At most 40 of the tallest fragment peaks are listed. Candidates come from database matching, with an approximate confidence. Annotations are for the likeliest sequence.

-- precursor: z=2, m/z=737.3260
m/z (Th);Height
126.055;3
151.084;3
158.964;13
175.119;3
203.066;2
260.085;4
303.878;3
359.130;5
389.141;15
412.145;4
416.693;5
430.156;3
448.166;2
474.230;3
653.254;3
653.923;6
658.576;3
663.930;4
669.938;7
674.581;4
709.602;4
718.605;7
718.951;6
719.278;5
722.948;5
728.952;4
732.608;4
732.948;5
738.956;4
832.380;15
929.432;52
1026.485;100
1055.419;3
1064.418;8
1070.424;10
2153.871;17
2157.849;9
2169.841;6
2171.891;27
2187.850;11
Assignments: 175.12 y1; 474.23 y4; 832.38 y8; 416.69 y8++; 929.43 y9; 1026.49 y10; 448.17 b5; 430.16 b5-H2O; 203.07 int. SD; 260.09 int. DGS
ID: STDGSPPPSSSPSDR, 0.90
Modified residues: none; Molecular formula: C58H92N18O27; Mass error: -0.3 ppm; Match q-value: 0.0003; Source protein: Major facilitator superfamily transporter (NVIE_017980, A0A060HKQ1); Neutral mass: 1472.637 Da; Residues the ladder does not order: S1-S5, P8-S11, P12-D14

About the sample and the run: Sampled organism(s): Nitrososphaera viennensis EN76. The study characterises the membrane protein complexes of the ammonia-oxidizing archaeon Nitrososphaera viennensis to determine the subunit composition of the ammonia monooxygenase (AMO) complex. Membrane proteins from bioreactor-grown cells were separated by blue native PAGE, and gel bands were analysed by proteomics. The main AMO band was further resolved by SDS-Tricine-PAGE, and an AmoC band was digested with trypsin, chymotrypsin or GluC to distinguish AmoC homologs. The sample: strain: EN76; material: membrane fraction; medium: freshwater medium with ammonium chloride and pyruvate; setting: continuous bioreactor culture; extract: n-dodecyl-beta-D-maltoside solubilised membrane proteins, gel bands. Digestion of the proteins employed trypsin. Spectra from Q Exactive HF. Note that fragments of known charge are reported as if singly charged.